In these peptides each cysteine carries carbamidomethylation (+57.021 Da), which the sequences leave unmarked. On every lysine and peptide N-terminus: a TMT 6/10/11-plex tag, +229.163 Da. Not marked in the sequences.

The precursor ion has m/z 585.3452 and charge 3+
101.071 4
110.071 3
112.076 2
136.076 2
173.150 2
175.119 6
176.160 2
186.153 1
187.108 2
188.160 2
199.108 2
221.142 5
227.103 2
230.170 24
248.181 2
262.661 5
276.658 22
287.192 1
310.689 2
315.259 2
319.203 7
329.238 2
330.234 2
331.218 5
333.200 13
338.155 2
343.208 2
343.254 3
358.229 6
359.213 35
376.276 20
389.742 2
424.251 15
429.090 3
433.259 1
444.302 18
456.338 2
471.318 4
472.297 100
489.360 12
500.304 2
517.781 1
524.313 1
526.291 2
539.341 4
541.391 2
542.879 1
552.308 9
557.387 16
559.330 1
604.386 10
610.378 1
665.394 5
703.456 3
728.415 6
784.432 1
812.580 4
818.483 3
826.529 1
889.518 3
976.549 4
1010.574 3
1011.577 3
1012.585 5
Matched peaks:
m/z 376.276: y1 +K
m/z 489.360: y2 +I
m/z 604.386: y3 +D
m/z 703.456: y4 +V
m/z 818.483: y5 +D
m/z 889.518: y6 +A
m/z 976.549: y7 +S
m/z 287.192: b1 +G
m/z 424.251: b2 +H
m/z 552.308: b3 +Q
m/z 276.658: b3²⁺
m/z 665.394: b4 +L
m/z 333.200: b4²⁺
m/z 389.742: b5²⁺ +L
m/z 433.259: b6²⁺ +S
m/z 526.291: b8²⁺ +AD
m/z 517.781: b8-NH3²⁺
m/z 524.313: a3
m/z 101.071: Imm-Q
m/z 110.071: Imm-H
m/z 230.170: tag ion
Candidate: GHQLLSADVDIK, very strong
Mods: only the fixed ones; Calculated mass: 1753.0140 Da; Bonds covered: 11 of 11; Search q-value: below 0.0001

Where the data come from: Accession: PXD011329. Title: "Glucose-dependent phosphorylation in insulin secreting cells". Organism: Rattus norvegicus. Sample details: strain: INS-1E; material: cell lysate; medium: Krebs-Ringer bicarbonate HEPES buffer; multiplexed conditions: high glucose 16.7 mM and low glucose 2.5 mM at 5, 30 and 60 min. enzyme=trypsin. The instrument in this experiment was LTQ Orbitrap Elite.